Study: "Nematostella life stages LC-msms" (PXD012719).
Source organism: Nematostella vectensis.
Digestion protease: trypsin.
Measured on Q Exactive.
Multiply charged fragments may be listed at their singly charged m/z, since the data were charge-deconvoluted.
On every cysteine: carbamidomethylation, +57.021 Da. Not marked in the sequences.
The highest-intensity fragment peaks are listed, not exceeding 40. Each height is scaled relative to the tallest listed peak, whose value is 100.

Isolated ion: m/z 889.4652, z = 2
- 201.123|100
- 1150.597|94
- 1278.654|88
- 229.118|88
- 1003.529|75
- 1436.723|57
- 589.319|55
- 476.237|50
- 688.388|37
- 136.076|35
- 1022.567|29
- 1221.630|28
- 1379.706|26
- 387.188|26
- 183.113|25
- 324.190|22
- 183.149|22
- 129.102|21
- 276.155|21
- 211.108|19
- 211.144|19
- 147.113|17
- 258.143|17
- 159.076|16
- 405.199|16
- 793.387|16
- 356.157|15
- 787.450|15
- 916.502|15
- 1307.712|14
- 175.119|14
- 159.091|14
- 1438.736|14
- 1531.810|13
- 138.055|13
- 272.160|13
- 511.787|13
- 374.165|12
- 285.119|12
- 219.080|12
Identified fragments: 147.113 y1; 276.155 y2; 405.199 y3; 476.237 y4; 589.319 y5; 688.388 y6; 787.450 y7; 916.502 y8; 1003.529 y9; 1150.597 y10; 1221.630 y11; 1278.654 y12; 1379.706 y13; 1436.723 y14; 229.118 b2; 129.102 y1-H2O; 258.143 y2-H2O; 387.188 y3-H2O; 1531.810 y15-H2O; 211.108 b2-H2O; 324.190 b3-H2O; 201.123 a2; 159.076 GT internal; 272.160 LGT internal
Proposed sequence: EVLGTGAFSEVVLAEEK
Confidence: almost certain
Monoisotopic mass: 1776.9145 Da
Share of listed intensity explained: 77%
Cleavages seen: 15 of 16
From protein: Protein kinase domain-containing protein (NEMVEDRAFT_v1g120257, A7SJ85)
Residues: 21-37
Species: Nematostella vectensis
Measured neutral mass: 1776.916 Da